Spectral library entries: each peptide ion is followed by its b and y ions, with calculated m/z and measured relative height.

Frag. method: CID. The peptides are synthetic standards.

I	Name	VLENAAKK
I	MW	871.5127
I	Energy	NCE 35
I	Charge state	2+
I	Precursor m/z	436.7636
147.1128 <6.0> = y1
213.1598 <26.0> = b2
275.2078 <3.0> = y2
330.6874 <6.0> = y6++
342.2024 <4.0> = b3
346.2449 <5.0> = y3
387.2294 <44.0> = y7++
417.2820 <8.0> = y4
456.2453 <1.0> = b4
527.2824 <4.0> = b5
531.3250 <26.0> = y5
598.3195 <21.0> = b6
660.3675 <100.0> = y6
726.4145 <3.0> = b7
773.4516 <14.0> = y7

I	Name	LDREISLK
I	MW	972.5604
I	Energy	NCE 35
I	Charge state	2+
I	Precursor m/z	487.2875
147.1128 <12.7> = y1
229.1183 <2.8> = b2
230.6601 <1.4> = y4++
260.1969 <12.7> = y2
314.1767 <1.4> = b5++
347.2289 <15.5> = y3
357.6927 <5.6> = b6++
373.2320 <100.0> = y6++
385.2194 <9.9> = b3
414.2347 <9.9> = b7++
430.7455 <14.1> = y7++
460.3130 <28.2> = y4
514.2620 <21.1> = b4
589.3555 <4.2> = y5
627.3461 <21.1> = b5
714.3781 <33.8> = b6
745.4567 <2.8> = y6
827.4622 <69.0> = b7
860.4836 <1.4> = y7

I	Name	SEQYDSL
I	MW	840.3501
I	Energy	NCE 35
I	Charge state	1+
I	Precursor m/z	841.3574
345.1405 <18.0> = b3
497.2242 <13.0> = y4
508.2038 <40.0> = b4
623.2308 <69.0> = b5
625.2828 <32.0> = y5
710.2628 <100.0> = b6

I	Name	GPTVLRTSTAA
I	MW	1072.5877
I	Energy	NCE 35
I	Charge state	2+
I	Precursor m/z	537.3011
161.0921 <3.5> = y2
256.1292 <5.8> = b3
262.1397 <9.3> = y3
312.6950 <2.3> = b6++
349.1718 <3.5> = y4
355.1976 <9.3> = b4
360.2060 <2.3> = y7++
406.7349 <12.8> = b8++
409.7402 <1.2> = y8++
450.2195 <23.3> = y5
457.2587 <10.5> = b9++
460.2640 <5.8> = y9++
468.2816 <9.3> = b5
492.7773 <100.0> = b10++
508.7904 <9.3> = y10++
606.3206 <37.2> = y6
624.3828 <24.4> = b6
719.4046 <70.9> = y7
725.4304 <14.0> = b7
812.4625 <37.2> = b8
818.4730 <19.8> = y8
913.5101 <29.1> = b9
919.5208 <10.5> = y9
984.5472 <2.3> = b10

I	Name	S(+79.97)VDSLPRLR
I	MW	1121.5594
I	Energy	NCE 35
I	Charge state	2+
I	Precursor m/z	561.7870
175.1190 <3.0> = y1
271.1821 <4.0> = y4++
288.2030 <3.0> = y2
327.7241 <7.0> = y5++
371.2401 <100.0> = y6++
382.1010 <2.0> = b3
428.7536 <39.0> = y7++
444.3041 <1.0> = y3
469.1330 <6.0> = b4
478.2878 <53.0> = y8++
541.3569 <25.0> = y4
654.4410 <13.0> = y5
835.3710 <2.0> = b7
948.4550 <3.0> = b8

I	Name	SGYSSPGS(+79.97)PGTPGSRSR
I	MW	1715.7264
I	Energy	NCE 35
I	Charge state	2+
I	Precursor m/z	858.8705
262.1510 <2.0> = y2
395.1561 <2.0> = b4
418.2521 <2.0> = y3
457.7438 <12.0> = y9++
482.1881 <4.0> = b5
541.2429 <1.0> = y10++
562.3056 <3.0> = y5
569.7537 <23.0> = y11++
579.2409 <1.0> = b6
618.2800 <25.0> = y12++
636.2624 <1.0> = b7
659.3583 <70.0> = y6
661.7961 <5.0> = y13++
705.3121 <47.0> = y14++
760.4060 <12.0> = y7
771.8146 <3.0> = b16++
786.8438 <11.0> = y15++
803.2607 <6.0> = b8
815.3545 <2.0> = y16++
817.4275 <3.0> = y8
914.4802 <100.0> = y9
1058.3827 <6.0> = b11
1081.4786 <1.0> = y10
1138.5001 <3.0> = y11
1235.5529 <6.0> = y12
1322.5848 <1.0> = y13
1455.5900 <1.0> = b15

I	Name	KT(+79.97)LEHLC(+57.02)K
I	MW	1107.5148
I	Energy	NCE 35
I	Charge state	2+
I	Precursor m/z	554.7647
276.6251 <7.0> = b4++
279.1469 <4.0> = y4++
307.1435 <56.0> = y2
310.1162 <33.0> = b2
343.6682 <10.0> = y5++
345.1545 <5.0> = b5++
400.2102 <100.0> = y6++
401.6966 <27.0> = b6++
420.2275 <36.0> = y3
423.2003 <14.0> = b3
481.7119 <23.0> = b7++
490.7172 <35.0> = y7++
557.2864 <2.0> = y4
686.3290 <33.0> = y5
689.3018 <16.0> = b5
799.4131 <56.0> = y6
802.3859 <18.0> = b6
962.4165 <37.0> = b7
980.4271 <27.0> = y7

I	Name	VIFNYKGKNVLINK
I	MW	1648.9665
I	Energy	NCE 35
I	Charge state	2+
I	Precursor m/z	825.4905
261.1557 <19.0> = y2
360.2282 <5.0> = b3
374.2398 <17.0> = y3
474.2711 <8.0> = b4
487.3239 <19.0> = y4
507.3269 <5.0> = y9++
532.7980 <2.0> = b9++
582.3322 <3.0> = b10++
586.3923 <8.0> = y5
588.8586 <4.0> = y10++
637.3344 <35.0> = b5
638.8743 <13.0> = b11++
645.8801 <25.0> = y11++
695.4163 <16.0> = b12++
700.4352 <20.0> = y6
719.4142 <100.0> = y12++
752.4377 <33.0> = b13++
765.4294 <6.0> = b6
775.9563 <16.0> = y13++
885.5516 <71.0> = y8
950.5458 <14.0> = b8
1013.6466 <47.0> = y9
1064.5887 <13.0> = b9
1163.6571 <24.0> = b10
1176.7100 <18.0> = y10
1276.7412 <36.0> = b11
1290.7528 <11.0> = y11
1389.8253 <56.0> = b12
1437.8213 <8.0> = y12
1503.8682 <2.0> = b13

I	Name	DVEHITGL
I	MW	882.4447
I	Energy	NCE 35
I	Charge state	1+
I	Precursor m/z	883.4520
290.1711 <2.0> = y3
481.2041 <66.0> = b4
540.3140 <13.0> = y5
594.2882 <100.0> = b5
669.3566 <8.0> = y6
695.3359 <49.0> = b6
752.3574 <28.0> = b7
768.4250 <7.0> = y7